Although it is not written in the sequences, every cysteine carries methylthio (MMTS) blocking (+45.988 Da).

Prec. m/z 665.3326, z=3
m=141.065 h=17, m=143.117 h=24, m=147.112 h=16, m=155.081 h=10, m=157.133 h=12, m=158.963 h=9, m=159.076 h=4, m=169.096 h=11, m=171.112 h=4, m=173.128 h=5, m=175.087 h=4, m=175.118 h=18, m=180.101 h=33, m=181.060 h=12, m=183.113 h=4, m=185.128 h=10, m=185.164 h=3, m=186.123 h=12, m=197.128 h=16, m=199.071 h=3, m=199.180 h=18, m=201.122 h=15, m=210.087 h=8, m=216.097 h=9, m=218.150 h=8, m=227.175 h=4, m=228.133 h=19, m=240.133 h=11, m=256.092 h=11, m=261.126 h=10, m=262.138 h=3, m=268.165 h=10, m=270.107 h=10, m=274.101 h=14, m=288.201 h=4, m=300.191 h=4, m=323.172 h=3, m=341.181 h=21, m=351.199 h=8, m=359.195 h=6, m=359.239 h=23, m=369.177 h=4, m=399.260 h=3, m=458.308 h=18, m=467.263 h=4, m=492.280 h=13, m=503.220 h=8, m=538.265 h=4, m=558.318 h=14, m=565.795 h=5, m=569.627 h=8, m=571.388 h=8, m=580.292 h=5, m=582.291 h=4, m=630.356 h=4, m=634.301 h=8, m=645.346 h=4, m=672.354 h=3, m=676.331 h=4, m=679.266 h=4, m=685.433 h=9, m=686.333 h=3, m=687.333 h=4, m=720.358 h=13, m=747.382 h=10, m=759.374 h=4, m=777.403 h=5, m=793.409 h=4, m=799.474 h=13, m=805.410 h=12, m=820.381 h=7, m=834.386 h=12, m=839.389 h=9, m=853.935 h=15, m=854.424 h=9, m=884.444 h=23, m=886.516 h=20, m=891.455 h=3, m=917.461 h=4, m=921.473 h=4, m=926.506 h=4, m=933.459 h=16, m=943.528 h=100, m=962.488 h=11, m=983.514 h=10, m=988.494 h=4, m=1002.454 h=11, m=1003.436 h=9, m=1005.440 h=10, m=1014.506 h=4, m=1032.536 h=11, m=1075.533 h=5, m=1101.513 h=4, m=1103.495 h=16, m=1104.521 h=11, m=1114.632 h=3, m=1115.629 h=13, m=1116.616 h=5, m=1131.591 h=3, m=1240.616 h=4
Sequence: GTEPGLAQDAAVHIDETAAK [99%]
Modifications: none | Molecular formula: C84H136N24O32 | Share of listed intensity explained: 18% | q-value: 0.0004 | Neutral mass: 1992.976 Da | Order not fixed by the main ion series: G1-T2, G5-L6, A7-Q8, D9-A11, D15-A18
Assigned peaks: 884.444 -> y8; 141.065 -> b2-H2O; 147.112 -> y1; 201.122 -> y2-NH3; 853.935 -> y17 2+; 720.358 -> y14 2+; 805.410 -> y16 2+; 747.382 -> y7; 270.107 -> b3-H2O; 983.514 -> y9; 218.150 -> y2; 634.301 -> y6; 569.627 -> y17 3+; 676.331 -> y13-NH3 2+; 159.076 -> b2; 1240.616 -> y12
Likely also present: ESGIGSNNLVAIR [z=2] - 175.118 -> y1; 274.101 -> b3; 288.201 -> y2; 359.239 -> y3; 458.308 -> y4; 571.388 -> y5; 685.433 -> y6; 799.474 -> y7; 943.528 -> y9

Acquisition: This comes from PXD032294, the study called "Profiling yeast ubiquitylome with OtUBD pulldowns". Sample origin: Saccharomyces cerevisiae. Conditions of this sample: material: whole cell lysate, affinity pulldown eluate; medium: YPD; time: mid-exponential phase. The peptides result from digestion with trypsin. MS used: Q Exactive.